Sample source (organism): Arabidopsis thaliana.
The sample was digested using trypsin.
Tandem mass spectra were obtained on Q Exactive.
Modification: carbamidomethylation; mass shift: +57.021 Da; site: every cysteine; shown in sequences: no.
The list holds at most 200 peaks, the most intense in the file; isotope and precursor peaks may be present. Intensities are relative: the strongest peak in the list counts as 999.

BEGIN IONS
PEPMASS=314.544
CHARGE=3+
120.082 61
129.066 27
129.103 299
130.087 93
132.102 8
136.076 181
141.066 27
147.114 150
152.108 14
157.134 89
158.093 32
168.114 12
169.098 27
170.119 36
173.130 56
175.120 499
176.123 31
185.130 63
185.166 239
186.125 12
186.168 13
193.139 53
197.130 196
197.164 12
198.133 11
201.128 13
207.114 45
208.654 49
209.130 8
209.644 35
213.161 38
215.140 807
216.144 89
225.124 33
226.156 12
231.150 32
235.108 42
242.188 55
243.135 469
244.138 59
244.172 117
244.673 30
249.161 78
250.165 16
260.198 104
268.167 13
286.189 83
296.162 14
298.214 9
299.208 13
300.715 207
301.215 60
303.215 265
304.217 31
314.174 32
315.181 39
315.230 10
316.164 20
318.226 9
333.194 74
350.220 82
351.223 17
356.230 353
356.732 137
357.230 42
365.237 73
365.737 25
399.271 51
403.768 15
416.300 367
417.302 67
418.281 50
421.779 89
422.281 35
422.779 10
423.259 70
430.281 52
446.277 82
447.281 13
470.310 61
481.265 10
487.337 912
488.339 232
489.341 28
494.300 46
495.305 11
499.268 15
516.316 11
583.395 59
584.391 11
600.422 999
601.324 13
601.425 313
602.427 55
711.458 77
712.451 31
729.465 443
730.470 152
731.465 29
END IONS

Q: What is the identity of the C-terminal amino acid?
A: R, that is, arginine.

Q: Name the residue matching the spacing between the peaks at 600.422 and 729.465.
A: A difference of 129.043 is observed; it matches glutamate (E), residue mass 129.043.

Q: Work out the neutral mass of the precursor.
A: First m/z − 1.00728, then × 3: 940.610 Da.

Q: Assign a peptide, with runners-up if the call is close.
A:
  VLELALKR (prob. 0.95)

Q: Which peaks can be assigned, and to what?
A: int. LA-CO (157.13), y1-NH3 (158.09), y1 (175.12), y1 isotope (176.12), int. LA (185.13), a2 (185.17), a2 isotope (186.17), y3(2+) (208.65), b2 (213.16), int. LE-CO (215.14), int. LE-CO isotope (216.14), int. LE-H2O (225.12), int. LK (242.19), int. LE (243.14), int. LE isotope (244.14), y4(2+) (244.17), y4(2+) isotope (244.67), y2-NH3 (286.19), int. ELA-H2O (296.16), int. LAL (298.21), y5(2+) (300.72), y5(2+) isotope (301.22), y2 (303.22), y2 isotope (304.22), int. ELA (314.17), y6-H2O(2+) (356.23), y6-H2O(2+) isotope (356.73), y6-H2O(2+) 2nd isotope (357.23), y6(2+) (365.24), y6(2+) isotope (365.74), y3-NH3 (399.27), y3 (416.30), y3 isotope (417.30), y7(2+) (421.78), y7(2+) isotope (422.28), y7(2+) 2nd isotope (422.78), y4-NH3 (470.31), y4 (487.34), y4 isotope (488.34), y4 2nd isotope (489.34), y5-NH3 (583.40), y5 (600.42), y5 isotope (601.43), y5 2nd isotope (602.43), y6-H2O (711.46), y6 (729.47), y6 isotope (730.47)

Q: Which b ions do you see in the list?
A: b2.

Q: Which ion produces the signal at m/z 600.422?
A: m/z 600.422 corresponds to y5, i.e. the last 5 residues (LALKR), charge 1+.

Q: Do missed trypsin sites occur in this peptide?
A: After K7; 1 in total.

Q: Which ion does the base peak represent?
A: The peak at m/z 600.422 is the ion y5, which here means the last 5 residues (LALKR), charge 1+.